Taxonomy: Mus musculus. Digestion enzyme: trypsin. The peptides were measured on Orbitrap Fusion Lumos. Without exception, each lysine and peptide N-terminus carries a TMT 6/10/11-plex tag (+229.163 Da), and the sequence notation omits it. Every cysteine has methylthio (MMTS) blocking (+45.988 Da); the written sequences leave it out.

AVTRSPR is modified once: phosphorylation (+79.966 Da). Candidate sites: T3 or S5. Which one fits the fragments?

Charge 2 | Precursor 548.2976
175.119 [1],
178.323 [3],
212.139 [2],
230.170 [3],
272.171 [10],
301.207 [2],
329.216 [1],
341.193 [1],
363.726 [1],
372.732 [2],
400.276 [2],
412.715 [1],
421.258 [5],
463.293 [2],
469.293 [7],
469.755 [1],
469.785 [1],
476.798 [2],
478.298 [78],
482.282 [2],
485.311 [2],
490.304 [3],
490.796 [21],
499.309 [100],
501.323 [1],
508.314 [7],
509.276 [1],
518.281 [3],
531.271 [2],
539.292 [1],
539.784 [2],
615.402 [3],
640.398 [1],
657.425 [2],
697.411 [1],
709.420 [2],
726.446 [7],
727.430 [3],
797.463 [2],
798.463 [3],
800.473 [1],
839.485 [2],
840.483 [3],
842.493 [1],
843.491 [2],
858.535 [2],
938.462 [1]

What is seen for b4^2+ at 329.216, b3 at 501.323 and b4 at 657.425 fits S5 and does not fit T3. Site: S5. Peptide: AVTRS[Phospho]PR.

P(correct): 99%
Assignments:
175.119,y1
272.171,y2
301.207,b1
400.276,b2
501.323,b3
657.425,b4
329.216,b4^2+
412.715,b5^2+
341.193,y3-H3PO4
697.411,y6-H3PO4
640.398,b4-NH3
726.446,b5-H3PO4
363.726,b5-H3PO4^2+
499.309,parent-H3PO4^2+
539.292,parent-H2O^2+
539.784,parent-NH3^2+
230.170,cleaved tag